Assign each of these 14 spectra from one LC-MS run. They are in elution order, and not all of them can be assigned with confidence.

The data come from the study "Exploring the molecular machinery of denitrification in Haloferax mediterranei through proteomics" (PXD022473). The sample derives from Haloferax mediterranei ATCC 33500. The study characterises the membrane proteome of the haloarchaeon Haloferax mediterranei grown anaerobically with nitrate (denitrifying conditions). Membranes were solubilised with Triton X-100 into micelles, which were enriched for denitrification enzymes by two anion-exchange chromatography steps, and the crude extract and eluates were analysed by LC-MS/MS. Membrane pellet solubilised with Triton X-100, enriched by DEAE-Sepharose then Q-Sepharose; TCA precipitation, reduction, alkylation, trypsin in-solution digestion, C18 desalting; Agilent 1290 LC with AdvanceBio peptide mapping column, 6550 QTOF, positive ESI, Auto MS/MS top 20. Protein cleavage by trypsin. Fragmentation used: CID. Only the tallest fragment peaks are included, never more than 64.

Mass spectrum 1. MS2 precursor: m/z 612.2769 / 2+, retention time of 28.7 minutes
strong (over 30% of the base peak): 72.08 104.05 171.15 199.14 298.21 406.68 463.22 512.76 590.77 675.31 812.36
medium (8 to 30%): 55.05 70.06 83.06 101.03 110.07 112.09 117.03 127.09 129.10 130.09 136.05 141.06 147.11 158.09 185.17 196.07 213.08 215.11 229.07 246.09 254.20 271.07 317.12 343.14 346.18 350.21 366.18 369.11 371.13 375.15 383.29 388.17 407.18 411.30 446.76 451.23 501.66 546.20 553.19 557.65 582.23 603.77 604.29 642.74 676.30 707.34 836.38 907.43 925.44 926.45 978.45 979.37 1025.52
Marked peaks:
ion	m/z
Imm-M	104.05
Imm-R-17	112.09
y1-17	158.09
b2-17	229.07
b2	246.09
b3	317.12
b4-17	371.13
b4	388.17
y3	451.23
precursor-17(2+)	603.77
y5	707.34
y6	836.38
y7	907.43
y8	978.45
Putative peptide: MNAAEQQFER [firm, 99%]

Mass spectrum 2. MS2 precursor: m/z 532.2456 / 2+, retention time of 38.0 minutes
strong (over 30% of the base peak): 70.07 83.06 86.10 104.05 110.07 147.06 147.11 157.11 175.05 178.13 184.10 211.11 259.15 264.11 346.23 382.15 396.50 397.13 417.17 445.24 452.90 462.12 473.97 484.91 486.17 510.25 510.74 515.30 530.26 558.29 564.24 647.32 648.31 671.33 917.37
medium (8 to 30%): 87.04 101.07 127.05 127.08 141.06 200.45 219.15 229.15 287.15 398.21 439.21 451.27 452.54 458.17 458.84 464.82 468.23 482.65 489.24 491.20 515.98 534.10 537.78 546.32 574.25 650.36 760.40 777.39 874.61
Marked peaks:
ion	m/z
Imm-L/I	86.10
Imm-M	104.05
Imm-H	110.07
a1	147.06
y1	147.11
b1	175.05
b3	417.17
y3	439.21
y4	510.25
y5	647.32
y6	760.40
b7	917.37
Putative peptide: [+43.0058]-MEIHAYEK [fair, 80%]

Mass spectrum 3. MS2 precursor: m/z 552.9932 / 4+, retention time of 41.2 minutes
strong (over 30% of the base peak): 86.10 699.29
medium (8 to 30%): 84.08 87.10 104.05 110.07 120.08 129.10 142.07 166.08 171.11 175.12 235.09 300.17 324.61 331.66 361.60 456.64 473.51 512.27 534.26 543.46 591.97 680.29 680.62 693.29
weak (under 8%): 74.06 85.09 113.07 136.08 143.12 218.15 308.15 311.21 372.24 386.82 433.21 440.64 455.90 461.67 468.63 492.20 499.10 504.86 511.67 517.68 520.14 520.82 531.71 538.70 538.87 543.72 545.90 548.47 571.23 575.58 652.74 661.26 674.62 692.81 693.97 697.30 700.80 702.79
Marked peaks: -
Putative peptide: not identified

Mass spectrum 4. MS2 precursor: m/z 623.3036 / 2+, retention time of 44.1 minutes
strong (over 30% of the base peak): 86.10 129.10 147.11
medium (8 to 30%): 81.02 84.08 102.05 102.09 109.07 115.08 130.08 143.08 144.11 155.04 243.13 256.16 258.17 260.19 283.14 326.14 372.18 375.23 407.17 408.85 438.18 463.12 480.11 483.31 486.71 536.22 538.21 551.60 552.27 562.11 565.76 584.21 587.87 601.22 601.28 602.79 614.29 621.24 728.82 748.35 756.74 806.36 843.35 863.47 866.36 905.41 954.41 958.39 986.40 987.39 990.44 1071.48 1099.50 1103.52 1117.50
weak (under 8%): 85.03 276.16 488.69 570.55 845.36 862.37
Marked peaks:
ion	m/z
Imm-K-17	84.08
Imm-L/I	86.10
Imm-E	102.05
a2	115.08
y1-18	129.10
y1-17	130.08
b2	143.08
y1	147.11
b3	256.16
y2	260.19
y8-18(2+)	486.71
b5	536.22
y9(2+)	552.27
precursor-18(2+)	614.29
b9	986.40
y8	990.44
b10	1099.50
y9	1103.52
Putative peptide: AAIEEYGTELK, carrying a sodium ion in place of a proton (+21.982 Da) at an undetermined site [good, 90%]

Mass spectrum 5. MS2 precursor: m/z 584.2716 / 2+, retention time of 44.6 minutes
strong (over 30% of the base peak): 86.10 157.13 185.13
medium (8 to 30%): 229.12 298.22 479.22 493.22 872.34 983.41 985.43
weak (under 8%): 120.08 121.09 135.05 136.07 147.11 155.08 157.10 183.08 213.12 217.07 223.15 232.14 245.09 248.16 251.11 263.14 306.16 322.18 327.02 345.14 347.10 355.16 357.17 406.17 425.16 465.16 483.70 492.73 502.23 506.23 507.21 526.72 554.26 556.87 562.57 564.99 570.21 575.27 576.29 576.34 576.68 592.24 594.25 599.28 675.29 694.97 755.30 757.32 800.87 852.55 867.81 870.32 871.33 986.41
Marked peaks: -
Putative peptide: none found

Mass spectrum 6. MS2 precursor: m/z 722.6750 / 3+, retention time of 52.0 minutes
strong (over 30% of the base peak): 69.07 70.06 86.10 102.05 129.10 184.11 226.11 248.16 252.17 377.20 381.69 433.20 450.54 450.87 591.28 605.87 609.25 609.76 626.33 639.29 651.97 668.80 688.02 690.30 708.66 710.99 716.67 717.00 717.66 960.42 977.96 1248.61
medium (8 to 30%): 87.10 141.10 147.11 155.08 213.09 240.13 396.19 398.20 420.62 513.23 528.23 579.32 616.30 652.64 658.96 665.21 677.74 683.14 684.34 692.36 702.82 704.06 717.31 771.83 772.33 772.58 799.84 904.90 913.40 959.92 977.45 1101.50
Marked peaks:
ion	m/z
Imm-P	70.06
Imm-L/I	86.10
Imm-E	102.05
y1-18	129.10
y1	147.11
b2	213.09
y2	248.16
y3	377.20
y6(2+)	381.69
b4	398.20
b9-17(2+)	433.20
y17(3+)	651.97
b13(2+)	702.82
precursor-18(3+)	716.67
precursor-17(3+)	717.00
y16-17(2+)	904.90
y16(2+)	913.40
b17(2+)	959.92
y17(2+)	977.45
Putative peptide: PDKGNLEAGETYEHTFETK [tentative, 50%]

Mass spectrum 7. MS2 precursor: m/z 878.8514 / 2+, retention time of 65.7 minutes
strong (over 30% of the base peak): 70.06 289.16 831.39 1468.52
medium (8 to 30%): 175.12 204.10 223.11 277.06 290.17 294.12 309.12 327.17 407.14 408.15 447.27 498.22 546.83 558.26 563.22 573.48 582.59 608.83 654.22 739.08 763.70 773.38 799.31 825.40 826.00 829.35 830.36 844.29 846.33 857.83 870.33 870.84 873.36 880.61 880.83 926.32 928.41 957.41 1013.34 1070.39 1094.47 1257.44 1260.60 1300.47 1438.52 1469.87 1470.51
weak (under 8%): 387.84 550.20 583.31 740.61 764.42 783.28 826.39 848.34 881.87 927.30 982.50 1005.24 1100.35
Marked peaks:
ion	m/z
Imm-P	70.06
y1	175.12
y2	289.16
y5	558.26
y8	831.39
precursor-17(2+)	870.33
y9-18	928.41
b8	1013.34
b9	1100.35
b13	1468.52
Putative peptide: SYFEMMDSSVPGDNR with a sodium ion in place of a proton (+21.982 Da) (unlocalised) [tentative, 40%]

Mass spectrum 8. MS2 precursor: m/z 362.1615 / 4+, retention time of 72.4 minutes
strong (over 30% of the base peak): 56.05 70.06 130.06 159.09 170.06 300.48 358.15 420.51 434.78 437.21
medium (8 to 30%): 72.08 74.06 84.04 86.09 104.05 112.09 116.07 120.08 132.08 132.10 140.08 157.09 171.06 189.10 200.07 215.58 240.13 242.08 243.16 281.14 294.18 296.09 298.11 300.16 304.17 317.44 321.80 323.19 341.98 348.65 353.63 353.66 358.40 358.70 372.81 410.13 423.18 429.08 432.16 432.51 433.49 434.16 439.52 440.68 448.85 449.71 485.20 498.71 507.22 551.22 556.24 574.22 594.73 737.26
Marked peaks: -
Putative peptide: no confident match

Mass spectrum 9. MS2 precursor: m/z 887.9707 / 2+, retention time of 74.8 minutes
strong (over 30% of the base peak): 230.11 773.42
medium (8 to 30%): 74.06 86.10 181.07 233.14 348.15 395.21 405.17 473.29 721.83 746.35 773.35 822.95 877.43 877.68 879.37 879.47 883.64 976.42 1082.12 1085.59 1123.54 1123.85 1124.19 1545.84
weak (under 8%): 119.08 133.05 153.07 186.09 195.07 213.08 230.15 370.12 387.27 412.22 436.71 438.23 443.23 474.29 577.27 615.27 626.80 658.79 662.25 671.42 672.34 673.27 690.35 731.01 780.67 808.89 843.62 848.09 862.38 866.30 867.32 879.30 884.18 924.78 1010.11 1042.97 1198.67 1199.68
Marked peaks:
ion	m/z
a1	74.06
Imm-L/I	86.10
internal GQ	186.09
b2-17	213.08
b2	230.11
internal PYS	348.15
y4	473.29
b5	577.27
y6	671.42
b6-18	672.34
b6	690.35
y14(2+)	773.42
b8	862.38
precursor-17(2+)	879.47
y10	1085.59
y11	1198.67
y11 M+1	1199.68
y14	1545.84
Putative peptide: TQPYSIGDEIVVGQIR [fair, 70%]

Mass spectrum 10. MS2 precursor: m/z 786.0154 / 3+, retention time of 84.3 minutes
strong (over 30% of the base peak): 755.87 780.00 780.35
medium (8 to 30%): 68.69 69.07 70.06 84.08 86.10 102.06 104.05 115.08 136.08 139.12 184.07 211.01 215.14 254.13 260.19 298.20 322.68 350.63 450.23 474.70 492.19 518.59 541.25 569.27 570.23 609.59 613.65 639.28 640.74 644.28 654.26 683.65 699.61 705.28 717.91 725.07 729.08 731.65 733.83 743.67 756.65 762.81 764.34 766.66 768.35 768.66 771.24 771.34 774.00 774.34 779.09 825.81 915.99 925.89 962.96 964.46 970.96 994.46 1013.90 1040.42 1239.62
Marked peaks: -
Putative peptide: no reliable match

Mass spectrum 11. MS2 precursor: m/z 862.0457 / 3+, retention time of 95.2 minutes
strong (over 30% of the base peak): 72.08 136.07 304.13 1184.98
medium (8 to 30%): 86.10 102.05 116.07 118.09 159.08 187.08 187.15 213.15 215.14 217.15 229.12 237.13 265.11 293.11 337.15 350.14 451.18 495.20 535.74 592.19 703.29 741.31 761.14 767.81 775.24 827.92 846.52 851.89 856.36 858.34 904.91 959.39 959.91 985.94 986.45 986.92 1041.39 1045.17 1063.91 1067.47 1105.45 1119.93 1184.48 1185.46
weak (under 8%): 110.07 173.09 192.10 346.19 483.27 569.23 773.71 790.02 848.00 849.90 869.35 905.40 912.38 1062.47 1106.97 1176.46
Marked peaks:
ion	m/z
Imm-V	72.08
Imm-L/I	86.10
Imm-E	102.05
Imm-H	110.07
y1	118.09
Imm-Y	136.07
b2	159.08
internal TI	215.14
y2	217.15
internal EV	229.12
internal YE	293.11
b3-18	304.13
y3	346.19
b4	451.18
precursor-17(3+)	856.36
b14(2+)	869.35
y17(2+)	985.94
y17(2+) M+1	986.45
y18(2+)	1067.47
b20(2+)	1184.48
b20(2+) M+1	1184.98
Putative peptide: GTYEYYC[+57.0215]IPHEMNGMVGTIEVV + a sodium ion in place of a proton (+21.982 Da) (site open) [tentative, 40%]

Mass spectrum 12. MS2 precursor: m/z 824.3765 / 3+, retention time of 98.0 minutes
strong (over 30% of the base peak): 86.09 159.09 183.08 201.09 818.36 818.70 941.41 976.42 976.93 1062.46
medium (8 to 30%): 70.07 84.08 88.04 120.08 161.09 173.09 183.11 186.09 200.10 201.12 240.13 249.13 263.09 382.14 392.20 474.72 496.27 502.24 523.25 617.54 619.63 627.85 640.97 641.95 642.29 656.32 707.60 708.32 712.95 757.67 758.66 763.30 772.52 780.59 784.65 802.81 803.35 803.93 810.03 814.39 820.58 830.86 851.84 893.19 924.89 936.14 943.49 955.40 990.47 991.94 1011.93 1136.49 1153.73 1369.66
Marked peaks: -
Putative peptide: unknown

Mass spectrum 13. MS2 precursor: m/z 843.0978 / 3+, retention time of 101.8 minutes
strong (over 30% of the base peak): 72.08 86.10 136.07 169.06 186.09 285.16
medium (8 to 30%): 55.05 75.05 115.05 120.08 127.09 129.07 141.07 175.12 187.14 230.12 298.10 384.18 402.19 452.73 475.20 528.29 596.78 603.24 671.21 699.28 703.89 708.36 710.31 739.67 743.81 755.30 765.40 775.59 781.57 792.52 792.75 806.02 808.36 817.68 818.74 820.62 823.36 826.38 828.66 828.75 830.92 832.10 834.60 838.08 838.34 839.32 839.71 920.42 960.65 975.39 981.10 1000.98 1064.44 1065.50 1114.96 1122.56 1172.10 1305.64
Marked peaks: -
Putative peptide: no confident match

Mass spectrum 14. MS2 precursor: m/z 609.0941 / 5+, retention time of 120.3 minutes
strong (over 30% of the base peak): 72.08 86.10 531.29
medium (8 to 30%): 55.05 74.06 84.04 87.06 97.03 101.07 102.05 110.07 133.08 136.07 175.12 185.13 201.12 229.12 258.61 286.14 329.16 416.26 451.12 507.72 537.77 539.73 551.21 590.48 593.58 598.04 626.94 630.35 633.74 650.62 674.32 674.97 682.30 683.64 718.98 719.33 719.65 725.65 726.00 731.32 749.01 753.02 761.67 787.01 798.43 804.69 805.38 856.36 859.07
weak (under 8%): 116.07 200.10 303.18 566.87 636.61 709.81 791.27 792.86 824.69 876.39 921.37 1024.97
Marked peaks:
ion	m/z
Imm-V	72.08
Imm-E-18	84.04
Imm-L/I	86.10
Imm-N	87.06
Imm-Q	101.07
Imm-E	102.05
Imm-H	110.07
Imm-Y	136.07
y1	175.12
b3	286.14
y2	303.18
y3	416.26
y4	531.29
y5	630.35
y17(3+)	682.30
b8	798.43
b19(2+)	1024.97
Putative peptide: IGDLATNLAQYAIDAEHDVYAEVDIQR, carrying a potassium ion in place of a proton (+37.956 Da) at an undetermined site [tentative, 40%]